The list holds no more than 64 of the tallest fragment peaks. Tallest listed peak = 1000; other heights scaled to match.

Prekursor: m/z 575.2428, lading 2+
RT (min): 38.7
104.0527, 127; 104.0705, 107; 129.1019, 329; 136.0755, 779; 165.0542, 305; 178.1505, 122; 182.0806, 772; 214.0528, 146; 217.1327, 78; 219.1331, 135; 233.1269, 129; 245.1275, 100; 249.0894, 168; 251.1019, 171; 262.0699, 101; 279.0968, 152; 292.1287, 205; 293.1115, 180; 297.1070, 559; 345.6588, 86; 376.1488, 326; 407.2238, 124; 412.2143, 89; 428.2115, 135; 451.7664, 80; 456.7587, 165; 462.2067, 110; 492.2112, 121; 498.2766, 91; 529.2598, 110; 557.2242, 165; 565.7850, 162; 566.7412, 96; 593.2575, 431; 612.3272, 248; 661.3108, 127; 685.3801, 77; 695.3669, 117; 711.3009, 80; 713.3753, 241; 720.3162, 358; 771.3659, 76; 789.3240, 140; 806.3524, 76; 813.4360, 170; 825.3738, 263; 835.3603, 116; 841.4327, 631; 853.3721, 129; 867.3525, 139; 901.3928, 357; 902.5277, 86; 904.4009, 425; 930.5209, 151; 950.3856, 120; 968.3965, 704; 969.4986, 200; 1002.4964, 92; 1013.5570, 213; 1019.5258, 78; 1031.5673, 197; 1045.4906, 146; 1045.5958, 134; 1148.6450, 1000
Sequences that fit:
1. TM(+15.99)KDTPYDY (confident, 99%)
Precursor mass error: +1.3 ppm
Intensity explained: 44%
Backbone bonds with an ion: 6 of 8
Protein: Serine/threonine-protein kinase 10 (STK10, O94804)
Order taken from the database: T1-M2, K3-D4
Peak identities:
104.0527, 127 "immonium M"; 104.0705, 107 "?"; 129.1019, 329 "?"; 136.0755, 779 "immonium Y"; 165.0542, 305 "?"; 178.1505, 122 "?"; 182.0806, 772 "y1"; 214.0528, 146 "?"; 217.1327, 78 "?"; 219.1331, 135 "?"; 233.1269, 129 "?"; 245.1275, 100 "?"; 249.0894, 168 "b2"; 251.1019, 171 "?"; 262.0699, 101 "?"; 279.0968, 152 "y2-H2O"; 292.1287, 205 "?"; 293.1115, 180 "?"; 297.1070, 559 "y2"; 345.6588, 86 "b6(2+)"; 376.1488, 326 "internal PYD"; 407.2238, 124 "?"; 412.2143, 89 "?"; 428.2115, 135 "b4-CH4SO"; 451.7664, 80 "?"; 456.7587, 165 "?"; 462.2067, 110 "?"; 492.2112, 121 "b4"; 498.2766, 91 "?"; 529.2598, 110 "b5-CH4SO"; 557.2242, 165 "y4"; 565.7850, 162 "?"; 566.7412, 96 "?"; 593.2575, 431 "b5"; 612.3272, 248 "?"; 661.3108, 127 "?"; 685.3801, 77 "?"; 695.3669, 117 "?"; 711.3009, 80 "?"; 713.3753, 241 "?"; 720.3162, 358 "?"; 771.3659, 76 "?"; 789.3240, 140 "?"; 806.3524, 76 "?"; 813.4360, 170 "?"; 825.3738, 263 "a7"; 835.3603, 116 "b7-H2O"; 841.4327, 631 "?"; 853.3721, 129 "b7"; 867.3525, 139 "?"; 901.3928, 357 "y7"; 902.5277, 86 "?"; 904.4009, 425 "b8-CH4SO"; 930.5209, 151 "?"; 950.3856, 120 "b8-H2O"; 968.3965, 704 "b8"; 969.4986, 200 "?"; 1002.4964, 92 "?"; 1013.5570, 213 "?"; 1019.5258, 78 "?"; 1031.5673, 197 "?"; 1045.4906, 146 "?"; 1045.5958, 134 "?"; 1148.6450, 1000 "?"
Likely also present: MPRVQTQQY (2+), giving 612.3272 b5; 713.3753 b6; 841.4327 b7; 1019.5258 y8

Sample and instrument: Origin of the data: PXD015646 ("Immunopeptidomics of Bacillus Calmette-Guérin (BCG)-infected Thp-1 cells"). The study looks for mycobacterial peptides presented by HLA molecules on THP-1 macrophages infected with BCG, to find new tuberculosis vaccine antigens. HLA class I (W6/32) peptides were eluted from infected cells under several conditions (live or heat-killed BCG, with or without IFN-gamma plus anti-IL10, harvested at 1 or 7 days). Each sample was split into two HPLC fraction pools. Sample details: organism: Homo sapiens infected with Mycobacterium bovis BCG; strain: THP-1; material: macrophage-like cells (PMA-differentiated); treatment: infection with BCG-GFP; extract: HLA class I-bound peptides (W6/32 immunoprecipitation); fraction: pooled odd HPLC fractions. Peptides analyzed as is, no protease digest. Measurements were performed with Orbitrap Fusion Lumos as the instrument.